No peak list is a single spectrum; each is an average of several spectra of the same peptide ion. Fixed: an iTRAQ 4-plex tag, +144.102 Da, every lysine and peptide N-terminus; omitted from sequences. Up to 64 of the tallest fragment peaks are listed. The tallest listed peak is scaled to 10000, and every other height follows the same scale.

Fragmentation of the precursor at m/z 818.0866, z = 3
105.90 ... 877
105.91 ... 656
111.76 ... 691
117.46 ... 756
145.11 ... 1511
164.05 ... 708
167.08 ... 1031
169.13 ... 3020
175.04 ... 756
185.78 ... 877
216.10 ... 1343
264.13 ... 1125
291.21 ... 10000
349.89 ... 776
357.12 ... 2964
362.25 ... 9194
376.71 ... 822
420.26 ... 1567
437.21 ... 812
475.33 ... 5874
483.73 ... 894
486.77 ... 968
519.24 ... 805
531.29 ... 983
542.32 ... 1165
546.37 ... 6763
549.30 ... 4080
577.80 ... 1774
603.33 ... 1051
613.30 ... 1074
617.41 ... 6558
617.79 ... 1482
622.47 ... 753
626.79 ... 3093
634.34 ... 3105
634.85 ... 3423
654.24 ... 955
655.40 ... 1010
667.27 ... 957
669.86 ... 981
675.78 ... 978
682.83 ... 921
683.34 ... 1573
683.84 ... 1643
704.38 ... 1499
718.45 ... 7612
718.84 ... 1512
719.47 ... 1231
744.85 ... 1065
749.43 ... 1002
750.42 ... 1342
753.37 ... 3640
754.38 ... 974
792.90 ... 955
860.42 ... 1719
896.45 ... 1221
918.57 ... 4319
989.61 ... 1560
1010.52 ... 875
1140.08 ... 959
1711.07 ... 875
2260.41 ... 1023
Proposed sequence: RS[Phospho]ATISGS[Phospho]ATNLASLTAALAK, probability 35%; alternatively RS[Phospho]ATIS[Phospho]GSATNLASLTAALAK, probability 25%; alternatively RSATIS[Phospho]GS[Phospho]ATNLASLTAALAK, probability 15%; alternatively RSAT[Phospho]ISGS[Phospho]ATNLASLTAALAK, probability 10%
Ion assignments for the leading candidate: 291.21 = y1 +K; 362.25 = y2 +A; 475.33 = y3 +L; 546.37 = y4 +A; 617.41 = y5 +A; 718.45 = y6 +T; 918.57 = y8 +SL; 989.61 = y9 +A; 753.37 = b5; 675.78 = b11++; 542.32 = b4-H3PO4; 655.40 = b5-H3PO4; 483.73 = b8-H3PO4++; 519.24 = b9-H3PO4++; 626.79 = b11-H3PO4++; 667.27 = b11-NH3++; 683.34 = b12-H3PO4++; 718.84 = b13-H3PO4++; 216.10 = int TN; 145.11 = cleaved tag; 683.84 = b12-H3PO4++ M+1; 719.47 = y6 M+1

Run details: Origin (species): Mus musculus. Ion dissociation was performed by HCD.